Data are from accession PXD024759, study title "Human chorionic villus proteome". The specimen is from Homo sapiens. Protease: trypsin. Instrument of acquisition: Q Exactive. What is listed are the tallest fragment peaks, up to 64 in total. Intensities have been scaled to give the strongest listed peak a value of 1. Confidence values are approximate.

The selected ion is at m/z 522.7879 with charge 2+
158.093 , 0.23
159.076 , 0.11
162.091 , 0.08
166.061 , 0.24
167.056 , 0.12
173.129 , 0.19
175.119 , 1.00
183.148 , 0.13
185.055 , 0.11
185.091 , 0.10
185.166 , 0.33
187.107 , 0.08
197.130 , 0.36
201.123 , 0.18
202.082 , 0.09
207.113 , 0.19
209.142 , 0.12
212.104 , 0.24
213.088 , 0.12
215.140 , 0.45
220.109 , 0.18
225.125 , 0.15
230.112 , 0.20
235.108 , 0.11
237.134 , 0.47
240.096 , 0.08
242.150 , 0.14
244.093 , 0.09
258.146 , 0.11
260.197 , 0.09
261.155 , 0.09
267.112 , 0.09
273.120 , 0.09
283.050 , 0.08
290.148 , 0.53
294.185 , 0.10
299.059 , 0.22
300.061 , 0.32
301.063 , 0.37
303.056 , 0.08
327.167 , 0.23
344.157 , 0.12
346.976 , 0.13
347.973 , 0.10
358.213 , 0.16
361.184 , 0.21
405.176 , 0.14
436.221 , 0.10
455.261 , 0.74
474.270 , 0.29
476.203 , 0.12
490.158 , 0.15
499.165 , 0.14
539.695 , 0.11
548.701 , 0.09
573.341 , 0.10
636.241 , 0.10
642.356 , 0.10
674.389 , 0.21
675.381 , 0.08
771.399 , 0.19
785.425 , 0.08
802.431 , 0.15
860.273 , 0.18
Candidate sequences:
  EIQTVIGER	confident, 99%
PTMs: none
Formula: C44H77N13O16
Theoretical neutral mass: 1043.5611 Da
Explained intensity: 25%
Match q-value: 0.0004
Protein's organism: Homo sapiens
Stretches of unproven order: E1-I2, G7-E8
Identified fragments:
175.119: y1
215.140: a2
474.270: y4
158.093: y1-NH3
361.184: y3
674.389: y6
225.125: b2-H2O
802.431: y7
344.157: y3-NH3
573.341: y5
785.425: y7-NH3